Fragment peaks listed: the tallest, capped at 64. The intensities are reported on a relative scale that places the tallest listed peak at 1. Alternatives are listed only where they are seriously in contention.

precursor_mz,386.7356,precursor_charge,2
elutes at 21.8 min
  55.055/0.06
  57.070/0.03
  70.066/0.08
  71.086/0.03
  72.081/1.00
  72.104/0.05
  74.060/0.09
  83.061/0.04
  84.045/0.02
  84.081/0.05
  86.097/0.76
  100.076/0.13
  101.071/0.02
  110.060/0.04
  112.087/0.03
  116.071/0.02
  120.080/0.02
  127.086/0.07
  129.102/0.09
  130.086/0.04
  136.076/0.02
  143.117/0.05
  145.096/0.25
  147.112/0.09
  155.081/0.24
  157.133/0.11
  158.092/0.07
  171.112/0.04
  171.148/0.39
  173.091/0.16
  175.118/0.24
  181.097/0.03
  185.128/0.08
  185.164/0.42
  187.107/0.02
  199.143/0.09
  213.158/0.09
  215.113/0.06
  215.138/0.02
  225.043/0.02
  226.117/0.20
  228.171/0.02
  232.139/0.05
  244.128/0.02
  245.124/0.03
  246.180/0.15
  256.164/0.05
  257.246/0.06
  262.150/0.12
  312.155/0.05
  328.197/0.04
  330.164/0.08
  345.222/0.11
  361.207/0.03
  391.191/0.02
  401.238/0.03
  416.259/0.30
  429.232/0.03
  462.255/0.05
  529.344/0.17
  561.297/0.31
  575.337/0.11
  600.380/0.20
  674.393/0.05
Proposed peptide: KVEAIGR
ID confidence: 60%
Not ruled out: IKDALGR [35%]
Annotated peaks, assuming the first:
imm. V 72.081
imm. E-H2O 84.045
imm. K-NH3 84.081
imm. L/I 86.097
imm. R-NH3 112.087
y1-NH3 158.092
y1 175.118
y2-NH3 215.113
b2 228.171
y2 232.139
y3-NH3 328.197
y3 345.222
y4 416.259

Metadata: Taxon: Nitrospira moscoviensis. Conditions of this sample: run type: fraction series; strain: M-1; genome: NZ_CP011801.1; material: cells; medium: NOB mineral salts medium with nitrite; setting: membrane bioreactor, steady state; extract: soluble protein fraction, high pH reversed-phase fractionated; fraction: high pH fraction 3. Enzyme used for proteolysis: trypsin. The experiment used Q Exactive as its mass spectrometer.